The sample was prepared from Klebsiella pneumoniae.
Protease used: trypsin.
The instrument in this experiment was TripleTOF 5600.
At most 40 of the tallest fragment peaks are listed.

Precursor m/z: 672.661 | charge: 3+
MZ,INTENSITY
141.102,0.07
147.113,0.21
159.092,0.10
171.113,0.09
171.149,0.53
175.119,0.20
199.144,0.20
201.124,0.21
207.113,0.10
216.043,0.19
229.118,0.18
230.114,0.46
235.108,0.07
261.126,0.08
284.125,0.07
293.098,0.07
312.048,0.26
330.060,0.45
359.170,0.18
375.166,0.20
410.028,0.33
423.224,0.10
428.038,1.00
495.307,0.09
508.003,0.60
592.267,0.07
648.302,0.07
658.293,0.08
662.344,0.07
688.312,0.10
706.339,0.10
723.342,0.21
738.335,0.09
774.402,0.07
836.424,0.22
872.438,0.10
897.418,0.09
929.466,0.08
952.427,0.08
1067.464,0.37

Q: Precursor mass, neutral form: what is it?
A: By the relation M = (m/z − 1.00728) × 3, M is 2014.961 Da.

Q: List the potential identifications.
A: GRAPLY[+79.9663]VDDILWNFEK (99%)

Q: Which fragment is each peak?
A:
147.113: y1
159.092: immonium W
216.043: immonium Y(ph)
423.224: y3
495.307: b5
723.342: y5
738.335: b6
836.424: y6
952.427: b8
1067.464: b9

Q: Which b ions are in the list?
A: b5, b6, b8 and b9.

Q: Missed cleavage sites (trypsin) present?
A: The enzyme failed to cut after R2, giving a count of 1.

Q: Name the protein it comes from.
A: Thioredoxin/glutathione peroxidase BtuE (btuE, A0A7X1HTK0), residues 134 to 149 (not unique: other genes encoding it, 3).